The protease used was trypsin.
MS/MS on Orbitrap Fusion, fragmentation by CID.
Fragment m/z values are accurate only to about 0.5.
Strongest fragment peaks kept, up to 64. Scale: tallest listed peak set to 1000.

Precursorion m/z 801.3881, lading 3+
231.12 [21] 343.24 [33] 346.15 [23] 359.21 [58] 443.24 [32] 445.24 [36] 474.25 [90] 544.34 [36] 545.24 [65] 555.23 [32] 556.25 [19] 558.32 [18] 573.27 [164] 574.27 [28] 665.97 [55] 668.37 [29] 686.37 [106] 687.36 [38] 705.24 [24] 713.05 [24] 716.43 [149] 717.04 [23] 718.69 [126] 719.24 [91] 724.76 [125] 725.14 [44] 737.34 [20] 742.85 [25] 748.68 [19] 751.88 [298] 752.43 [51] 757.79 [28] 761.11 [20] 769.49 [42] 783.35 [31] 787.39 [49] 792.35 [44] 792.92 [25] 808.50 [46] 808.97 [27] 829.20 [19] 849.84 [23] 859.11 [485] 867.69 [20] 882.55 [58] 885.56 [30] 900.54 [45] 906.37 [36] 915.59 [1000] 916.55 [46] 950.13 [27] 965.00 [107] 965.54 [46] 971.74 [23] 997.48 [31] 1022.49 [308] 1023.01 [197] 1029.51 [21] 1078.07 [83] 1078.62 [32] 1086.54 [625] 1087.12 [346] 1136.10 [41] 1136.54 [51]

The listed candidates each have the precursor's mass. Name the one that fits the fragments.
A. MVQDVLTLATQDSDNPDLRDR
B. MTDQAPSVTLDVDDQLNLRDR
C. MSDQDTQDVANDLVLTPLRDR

Choice A, MVQDVLTLATQDSDNPDLRDR. Matched b and y ions per candidate: 22 for A, 4 for B and 2 for C.

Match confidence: confident
Peak annotations: 885.56 y(7) | 443.24 y(7)++ | 544.34 y(9)++ | 665.97 y(11)++ | 716.43 y(12)++ | 751.88 y(13)++ | 808.50 y(14)++ | 859.11 y(15)++ | 915.59 y(16)++ | 965.00 y(17)++ | 1022.49 y(18)++ | 1086.54 y(19)++ | 724.76 y(19)+++ | 1136.10 y(20)++ | 231.12 b(2) | 359.21 b(3) | 474.25 b(4) | 573.27 b(5) | 686.37 b(6) | 787.39 b(7) | 900.54 b(8) | 555.23 b(5)-H2O | 668.37 b(6)-H2O | 769.49 b(7)-H2O | 882.55 b(8)-H2O | 545.24 a(5) | 574.27 b(5) M+1 | 687.36 b(6) M+1